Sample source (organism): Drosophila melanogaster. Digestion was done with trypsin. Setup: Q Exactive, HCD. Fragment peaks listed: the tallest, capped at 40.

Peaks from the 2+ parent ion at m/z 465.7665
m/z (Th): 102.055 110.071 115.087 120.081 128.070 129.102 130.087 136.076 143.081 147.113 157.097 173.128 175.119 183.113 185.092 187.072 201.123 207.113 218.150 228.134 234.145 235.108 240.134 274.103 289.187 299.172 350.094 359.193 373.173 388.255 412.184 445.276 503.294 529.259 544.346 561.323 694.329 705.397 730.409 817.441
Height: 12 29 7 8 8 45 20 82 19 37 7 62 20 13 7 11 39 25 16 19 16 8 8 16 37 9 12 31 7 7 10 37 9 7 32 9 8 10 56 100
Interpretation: ISGEVGVAAK
Match probability: 99%
Calculated monoisotopic mass: 929.5182 Da | Matched intensity: 67% | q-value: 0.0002 | Source protein: Transcription elongation factor B polypeptide 3 (EloA, Q9VCP0) | Position in protein: 60-69 | Taxon: Drosophila melanogaster | Neutral mass: 929.518 Da | Residues the ladder does not order: G3-E4
Ions assigned: 102.055 -> imm. E; 115.087 -> int. AA-CO; 129.102 -> y1-H2O; 130.087 -> y1-NH3; 143.081 -> int. AA; 147.113 -> y1; 157.097 -> int. VG; 173.128 -> a2; 183.113 -> b2-H2O; 187.072 -> int. GE; 201.123 -> b2; 218.150 -> y2; 228.134 -> int. GVA; 240.134 -> b3-H2O; 274.103 -> int. SGE; 289.187 -> y3; 299.172 -> int. GVAA; 373.173 -> int. SGEV; 388.255 -> y4; 445.276 -> y5; 544.346 -> y6; 730.409 -> y8; 817.441 -> y9